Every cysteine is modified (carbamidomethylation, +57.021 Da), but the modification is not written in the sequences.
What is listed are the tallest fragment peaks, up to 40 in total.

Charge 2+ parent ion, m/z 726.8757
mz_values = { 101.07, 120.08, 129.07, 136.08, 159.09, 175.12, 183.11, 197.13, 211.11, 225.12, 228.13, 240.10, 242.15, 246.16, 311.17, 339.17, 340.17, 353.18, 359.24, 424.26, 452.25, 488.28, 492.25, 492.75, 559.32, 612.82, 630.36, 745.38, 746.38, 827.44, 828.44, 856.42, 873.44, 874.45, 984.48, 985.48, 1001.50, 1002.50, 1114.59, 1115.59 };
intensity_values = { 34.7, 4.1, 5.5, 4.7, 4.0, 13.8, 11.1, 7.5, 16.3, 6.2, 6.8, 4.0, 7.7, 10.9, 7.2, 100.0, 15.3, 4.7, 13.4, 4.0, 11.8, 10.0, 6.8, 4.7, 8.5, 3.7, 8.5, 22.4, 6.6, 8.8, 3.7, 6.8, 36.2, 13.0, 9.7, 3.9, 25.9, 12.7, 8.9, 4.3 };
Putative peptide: S(+79.97)IGIQEWSIAIR
Match probability: 0.99
PTMs: phosphorylation on S1
Error: +13.4 ppm
Cleavages seen: 6 of 11
Observed mass: 1451.737 Da
Stretches of unproven order: S1-I4, S8-I9, A10-I11
Fragment assignments: 175.12 y1 | 359.24 y3 | 559.32 y5 | 745.38 y6 | 874.45 y7 | 1002.50 y8 | 856.42 y7-H2O | 984.48 y8-H2O | 492.75 y8-H2O 2+ | 183.11 b2-H3PO4 | 240.10 b3-H3PO4 | 353.18 b4-H3PO4 | 159.09 Imm-W | 746.38 y6 M+1

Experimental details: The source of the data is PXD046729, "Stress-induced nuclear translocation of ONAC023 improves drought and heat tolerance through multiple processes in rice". Species sampled: Oryza sativa. The sample: strain: Zhonghua 11 (japonica); material: seedlings; extract: anti-FLAG immunoprecipitation, in-gel trypsin digest. The instrument in this experiment was LTQ Orbitrap Velos. Fragment tolerance: 0.5 m/z.